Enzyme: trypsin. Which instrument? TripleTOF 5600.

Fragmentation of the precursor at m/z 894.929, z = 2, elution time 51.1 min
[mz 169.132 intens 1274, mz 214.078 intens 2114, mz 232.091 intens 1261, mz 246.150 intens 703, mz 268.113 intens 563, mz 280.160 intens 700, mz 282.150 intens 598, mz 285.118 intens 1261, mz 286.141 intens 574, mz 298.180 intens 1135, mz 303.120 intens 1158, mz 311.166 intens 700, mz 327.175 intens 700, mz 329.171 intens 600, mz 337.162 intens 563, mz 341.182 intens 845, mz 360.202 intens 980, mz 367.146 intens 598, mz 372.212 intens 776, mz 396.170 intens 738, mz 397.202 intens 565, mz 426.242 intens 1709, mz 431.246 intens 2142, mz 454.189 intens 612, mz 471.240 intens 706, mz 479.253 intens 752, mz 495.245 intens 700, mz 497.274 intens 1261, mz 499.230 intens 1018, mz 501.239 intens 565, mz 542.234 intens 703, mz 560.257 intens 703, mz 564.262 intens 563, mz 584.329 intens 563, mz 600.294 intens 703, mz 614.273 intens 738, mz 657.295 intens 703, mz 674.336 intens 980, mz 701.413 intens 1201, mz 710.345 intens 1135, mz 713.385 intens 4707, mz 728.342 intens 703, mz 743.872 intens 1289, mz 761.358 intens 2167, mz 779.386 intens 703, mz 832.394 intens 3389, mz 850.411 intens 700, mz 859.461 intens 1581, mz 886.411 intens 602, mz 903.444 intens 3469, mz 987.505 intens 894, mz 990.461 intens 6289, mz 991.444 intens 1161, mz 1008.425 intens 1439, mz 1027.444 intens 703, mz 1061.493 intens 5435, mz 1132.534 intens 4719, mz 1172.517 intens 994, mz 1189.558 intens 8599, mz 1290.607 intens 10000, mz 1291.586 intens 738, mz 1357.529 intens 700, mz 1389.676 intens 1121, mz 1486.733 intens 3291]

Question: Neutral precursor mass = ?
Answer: Neutral mass: 1787.843 Da; formula: (m/z − 1.00728) × 2.

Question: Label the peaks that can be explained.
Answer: 232.09 b3, 285.12 b4-H2O, 360.20 y3, 497.27 internal-PVTGAA, 600.29 b7, 657.30 y6-NH3, 710.35 b9-H2O, 743.87 y16²⁺, 761.36 y7, 779.39 y17²⁺, 832.39 y8, 886.41 b11, 903.44 y9, 990.46 y10, 1061.49 y11, 1132.53 y12, 1172.52 y13-NH3, 1189.56 y13, 1290.61 y14, 1389.68 y15, 1486.73 y16

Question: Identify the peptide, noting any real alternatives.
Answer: SGSAPVTGAASAASNEANAR
How sure: 99%

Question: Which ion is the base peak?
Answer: It is y14 at m/z 1290.607: the last 14 residues (TGAASAASNEANAR), charge 1+.